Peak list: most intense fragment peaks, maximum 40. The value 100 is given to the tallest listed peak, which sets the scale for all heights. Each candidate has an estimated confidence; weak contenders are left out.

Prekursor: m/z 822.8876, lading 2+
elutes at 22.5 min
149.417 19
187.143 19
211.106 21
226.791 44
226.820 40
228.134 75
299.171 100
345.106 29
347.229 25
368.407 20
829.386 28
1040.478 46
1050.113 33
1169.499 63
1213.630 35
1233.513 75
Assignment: LNAIEQM[+15.9949]M[+15.9949]SFETAK (0.90)
Precursor mass error: +4.3 ppm
Precursor neutral mass: 1643.761 Da
Explained peaks: y7 829.386; y10 1233.513; b2 228.134; b3 299.171; y9-64 1040.478; b2-17 211.106

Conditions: Enzymatic digestion was performed using trypsin. The mass spectrometer used for acquisition was Orbitrap Exploris 240.